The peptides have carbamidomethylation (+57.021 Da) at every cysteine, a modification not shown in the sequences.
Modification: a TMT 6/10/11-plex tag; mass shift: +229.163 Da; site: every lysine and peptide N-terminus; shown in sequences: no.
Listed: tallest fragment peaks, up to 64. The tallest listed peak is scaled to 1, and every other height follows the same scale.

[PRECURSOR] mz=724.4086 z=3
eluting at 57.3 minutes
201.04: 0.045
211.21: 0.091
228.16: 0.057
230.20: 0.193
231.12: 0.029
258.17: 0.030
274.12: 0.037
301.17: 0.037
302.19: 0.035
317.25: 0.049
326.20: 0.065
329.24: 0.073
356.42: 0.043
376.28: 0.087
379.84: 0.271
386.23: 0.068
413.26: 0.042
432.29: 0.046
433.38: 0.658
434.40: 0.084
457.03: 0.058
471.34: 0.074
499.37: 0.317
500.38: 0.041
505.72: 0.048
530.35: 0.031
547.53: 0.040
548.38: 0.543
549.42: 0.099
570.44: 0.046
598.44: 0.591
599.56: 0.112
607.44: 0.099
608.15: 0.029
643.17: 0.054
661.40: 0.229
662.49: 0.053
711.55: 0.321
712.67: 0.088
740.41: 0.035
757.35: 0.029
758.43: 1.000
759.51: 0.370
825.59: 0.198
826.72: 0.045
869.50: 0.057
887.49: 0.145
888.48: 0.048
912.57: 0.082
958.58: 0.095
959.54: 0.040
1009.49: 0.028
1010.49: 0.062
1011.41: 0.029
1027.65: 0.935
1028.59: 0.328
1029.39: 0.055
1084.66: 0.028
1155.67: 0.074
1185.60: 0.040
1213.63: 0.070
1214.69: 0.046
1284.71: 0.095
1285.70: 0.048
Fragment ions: 376.28 = y1, 433.38 = y2, 548.38 = y3, 661.40 = y4, 758.43 = y5, 379.84 = y5^2, 887.49 = y6, 958.58 = y7, 329.24 = b1, 386.23 = b2, 499.37 = b3, 598.44 = b4, 711.55 = b5, 825.59 = b6, 912.57 = b7, 1027.65 = b8, 1213.63 = b9, 607.44 = b9^2, 1284.71 = b10, 530.35 = y3-18, 740.41 = y5-18, 869.50 = y6-18, 471.34 = a3, 570.44 = a4, 434.40 = y2 M+1, 500.38 = b3 M+1, 549.42 = y3 M+1, 599.56 = b4 M+1, 662.49 = y4 M+1, 712.67 = b5 M+1, 759.51 = y5 M+1, 826.72 = b6 M+1, 888.48 = y6 M+1, 959.54 = y7 M+1, 1028.59 = b8 M+1, 1214.69 = b9 M+1, 1285.70 = b10 M+1
Shortlist:
1. VGIVLNSDWAEPLDGK	99%
Formula: C93[13C]8H161N21[15N]2O29 | Theoretical neutral mass: 2170.2040 Da | Precursor mass error: +0.0 ppm | Protein: Lactase/phlorizin hydrolase (Lct, F8VPT3) | Protein positions: 599-614 | Precursor neutral mass: 2170.204 Da | Order not shown by the fragments: none

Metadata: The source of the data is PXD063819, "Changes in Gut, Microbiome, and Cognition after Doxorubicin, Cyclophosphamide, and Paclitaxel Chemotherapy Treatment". organism=Mus musculus. The digesting enzyme was trypsin. Tandem mass spectra were obtained on Orbitrap Eclipse. The fragment scans are low resolution (about ±0.5 m/z).